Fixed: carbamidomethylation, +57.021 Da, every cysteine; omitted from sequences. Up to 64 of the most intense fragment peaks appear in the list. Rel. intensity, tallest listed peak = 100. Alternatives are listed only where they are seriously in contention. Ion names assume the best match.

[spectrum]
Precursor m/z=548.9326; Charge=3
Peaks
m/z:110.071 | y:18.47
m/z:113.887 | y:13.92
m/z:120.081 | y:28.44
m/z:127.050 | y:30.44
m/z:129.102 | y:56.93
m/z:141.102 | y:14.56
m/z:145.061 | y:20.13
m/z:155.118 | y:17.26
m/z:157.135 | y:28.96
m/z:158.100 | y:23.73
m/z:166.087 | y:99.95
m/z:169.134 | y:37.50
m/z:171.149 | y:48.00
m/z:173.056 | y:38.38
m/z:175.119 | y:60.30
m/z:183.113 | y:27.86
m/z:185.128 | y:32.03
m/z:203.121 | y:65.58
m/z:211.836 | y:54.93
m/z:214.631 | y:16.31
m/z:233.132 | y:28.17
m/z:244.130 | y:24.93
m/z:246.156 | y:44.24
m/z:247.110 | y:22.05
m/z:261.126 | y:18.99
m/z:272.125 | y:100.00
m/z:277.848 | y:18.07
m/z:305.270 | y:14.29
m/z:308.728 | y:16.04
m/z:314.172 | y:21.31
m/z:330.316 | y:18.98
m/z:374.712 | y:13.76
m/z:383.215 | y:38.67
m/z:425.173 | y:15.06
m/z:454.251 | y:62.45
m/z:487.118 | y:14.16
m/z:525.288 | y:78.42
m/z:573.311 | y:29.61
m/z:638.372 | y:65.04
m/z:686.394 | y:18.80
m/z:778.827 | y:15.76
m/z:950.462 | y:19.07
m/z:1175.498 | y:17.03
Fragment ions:
y1 +R	175.119
y2 +A	246.156
y3 +H	383.215
y4 +A	454.251
y5 +A	525.288
y6 +L	638.372
b2 +GD	173.056
b3 +V	272.125
a2	145.061
a3	244.130
int(DVV)	314.172
immonium H	110.071
Proposed sequence: GDVVM[Oxidation]LDNM[Oxidation]LAAHAR 0.99
Calculated monoisotopic mass: 1643.7760 Da; Precursor error: +0.0 ppm; Explained intensity: 40%; Order not shown by the fragments: G1-D2, V4-M9

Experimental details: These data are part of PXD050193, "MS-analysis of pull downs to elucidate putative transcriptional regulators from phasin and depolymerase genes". Sample species: Cupriavidus necator H16. The sample: strain: Re2058/pCB113 (derived from H16); material: promoter pull-down eluate from crude protein extract; medium: mineral salts medium with canola oil and urea; treatment: promoter DNA pull-down. The proteins underwent trypsin digestion. Note that the instrument was Q Exactive HF. Multiply charged fragments may be listed at their singly charged m/z, since the data were charge-deconvoluted.